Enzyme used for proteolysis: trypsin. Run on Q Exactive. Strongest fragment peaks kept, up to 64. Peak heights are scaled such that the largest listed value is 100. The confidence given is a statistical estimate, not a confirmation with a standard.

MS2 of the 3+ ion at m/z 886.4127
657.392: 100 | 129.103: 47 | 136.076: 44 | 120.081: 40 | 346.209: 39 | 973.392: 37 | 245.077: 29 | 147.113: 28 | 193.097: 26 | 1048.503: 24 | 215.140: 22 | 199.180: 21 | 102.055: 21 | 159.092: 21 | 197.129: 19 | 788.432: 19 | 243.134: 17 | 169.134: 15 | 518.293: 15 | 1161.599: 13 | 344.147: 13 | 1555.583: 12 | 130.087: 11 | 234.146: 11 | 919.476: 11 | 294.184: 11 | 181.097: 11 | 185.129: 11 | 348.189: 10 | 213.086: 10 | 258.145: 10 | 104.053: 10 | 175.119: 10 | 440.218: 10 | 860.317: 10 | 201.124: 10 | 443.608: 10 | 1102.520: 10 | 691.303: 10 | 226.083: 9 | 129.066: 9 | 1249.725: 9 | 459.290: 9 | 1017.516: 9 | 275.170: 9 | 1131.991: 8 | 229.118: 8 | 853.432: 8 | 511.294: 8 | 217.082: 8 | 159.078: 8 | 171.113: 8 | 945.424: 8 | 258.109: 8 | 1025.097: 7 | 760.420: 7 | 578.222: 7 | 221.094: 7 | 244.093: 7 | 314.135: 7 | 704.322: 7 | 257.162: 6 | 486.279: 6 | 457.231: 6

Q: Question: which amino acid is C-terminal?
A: Lysine, written K.

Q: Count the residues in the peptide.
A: 23 amino acid residues.

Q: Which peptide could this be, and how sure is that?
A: GYENNPDTYVDEVIEMMPTIAQK (secure, 99%)

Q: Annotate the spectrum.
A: 657.392 = y6, 129.103 = y1-H2O, 136.076 = immonium Y, 346.209 = y3, 147.113 = y1, 193.097 = a2, 1048.503 = y9, 102.055 = immonium E, 788.432 = y7, 1161.599 = y10, 344.147 = int. VDE, 130.087 = y1-NH3, 919.476 = y8, 258.145 = y2-NH3, 104.053 = immonium M, 459.290 = y4, 275.170 = y2, 578.222 = b5, 221.094 = b2, 314.135 = int. PDT, 257.162 = y2-H2O, 457.231 = int. DEVI